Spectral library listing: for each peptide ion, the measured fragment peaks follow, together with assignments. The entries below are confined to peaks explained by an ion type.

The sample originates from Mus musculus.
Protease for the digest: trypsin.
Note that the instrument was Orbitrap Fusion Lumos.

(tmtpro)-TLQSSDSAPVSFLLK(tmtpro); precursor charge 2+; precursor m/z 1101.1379
120.080	23	F immonium
305.214	31	whole tag
406.262	27	b1
451.319	100	y1
564.401	20	y2
647.405	23	b3
911.583	15	y5
936.498	16	b6
1023.528	15	b7
1094.562	17	b8
1107.710	28	y7
Estimated confidence: 99%

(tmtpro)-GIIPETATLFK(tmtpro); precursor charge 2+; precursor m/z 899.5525
120.080	6	F immonium
227.102	6	internal PE
305.213	23	whole tag
362.235	47	b1
447.324	28	a2
451.318	44	y1
475.318	93	b2
500.233	6	internal PETAT
560.408	22	a3
581.361	8	y2-NH3
588.402	100	b3
598.386	32	y2
613.315	4	internal PETATL
711.469	18	y3
795.497	4	y4-NH3
812.518	16	y4
814.500	9	b5
883.553	10	y5
915.548	7	b6
984.600	13	y6
986.583	6	b7
1069.619	4	b8-H2O
1087.626	12	b8
1182.694	4	b9-H2O
1192.684	7	y8-H2O
1200.708	7	b9
1210.698	59	y8
1323.784	10	y9
1347.777	4	b10
Estimated confidence: 99%

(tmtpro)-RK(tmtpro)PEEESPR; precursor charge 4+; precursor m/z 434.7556
112.087	23	R-NH3 immonium
158.092	24	y1-NH3
175.119	96	y1
227.103	15	internal PE
255.145	66	y2-NH3
272.172	45	y2
305.214	65	whole tag
342.177	16	y3-NH3
359.204	62	y3
461.315	17	b1
470.236	12	y4-H2O
488.246	41	y4
572.222	9	internal PEEES
599.280	10	y5-H2O
617.289	59	y5
728.319	21	y6-H2O
746.333	27	y6
843.384	100	y7
865.624	18	a2
876.592	76	b2-NH3
1248.756	11	b5
1275.685	9	y8
1377.799	14	b6
1436.834	9	a7
1464.830	14	b7
Estimated confidence: 99%

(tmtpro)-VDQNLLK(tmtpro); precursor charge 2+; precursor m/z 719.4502
244.093	8	internal DQ
305.214	49	whole tag
358.135	7	internal DQN
376.288	22	a1
404.283	47	b1
451.319	100	y1
471.219	6	internal DQNL
519.309	76	b2
564.403	47	y2
647.368	27	b3
677.488	26	y3
733.417	6	a4
761.411	57	b4
791.529	21	y4
846.500	19	a5
874.495	58	b5
902.567	10	y5-NH3
919.590	39	y5
959.585	6	a6
987.578	42	b6
1034.612	27	y6
Estimated confidence: 99%